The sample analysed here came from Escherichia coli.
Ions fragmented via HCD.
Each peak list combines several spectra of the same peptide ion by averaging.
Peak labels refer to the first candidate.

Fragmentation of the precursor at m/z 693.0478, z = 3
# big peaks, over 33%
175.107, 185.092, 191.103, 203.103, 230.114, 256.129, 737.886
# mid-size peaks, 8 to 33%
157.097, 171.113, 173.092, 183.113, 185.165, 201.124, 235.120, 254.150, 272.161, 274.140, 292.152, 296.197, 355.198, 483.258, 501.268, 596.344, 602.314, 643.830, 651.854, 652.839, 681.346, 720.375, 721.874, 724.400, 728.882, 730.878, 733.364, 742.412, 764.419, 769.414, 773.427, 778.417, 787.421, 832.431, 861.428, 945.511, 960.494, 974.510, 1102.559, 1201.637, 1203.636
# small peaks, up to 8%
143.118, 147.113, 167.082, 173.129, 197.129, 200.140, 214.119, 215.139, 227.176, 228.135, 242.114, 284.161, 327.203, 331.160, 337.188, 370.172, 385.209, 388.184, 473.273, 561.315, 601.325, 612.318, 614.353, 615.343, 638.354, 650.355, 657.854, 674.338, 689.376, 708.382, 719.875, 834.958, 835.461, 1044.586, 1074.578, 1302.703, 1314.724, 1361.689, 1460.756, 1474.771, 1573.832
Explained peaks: y2 191.10, y3 292.15, b2 171.11, b3 272.16, b6 501.27, b7 614.35, b8 742.41, b12 1203.64, b12 2+ 602.31, b13 1302.70, b13 2+ 651.85, b15 1474.77, b15 2+ 737.89, b16 1573.83, b16 2+ 787.42, y2-H2O 173.09, y3-H2O 274.14, y19-NH3 2+ 945.51, b3-H2O 254.15, b4-H2O 355.20, b6-H2O 483.26, b7-H2O 596.34, b8-H2O 724.40, b15-H2O 2+ 728.88, b16-H2O 2+ 778.42, b17-H2O 2+ 834.96, b17-NH3 2+ 835.46, a2 143.12, a6 473.27, int(VG) 157.10, int(VT-CO) 173.13, int(TT-CO) 175.11, int(VT-H2O) 183.11, int(TT-H2O) 185.09, int(IN-CO) 200.14, int(VT) 201.12, int(TT) 203.10, int(NV) 214.12, int(IN) 228.14, int(TGA) 230.11, int(PH) 235.12, int(INV) 327.20, int(TTGA) 331.16, int(GDVL) 385.21, int(PHINV) 561.32
What it could be:
* IGTTGAIQPHINVGDVLVTTA: high, 99%
Modifications: none; Matched intensity: 68%; Cleavages seen: 11 of 20; Taxon: Escherichia coli; Residues the ladder does not order: I1-G2, T4-A6, P9-N12, G14-D15, L17-V18, T20-A21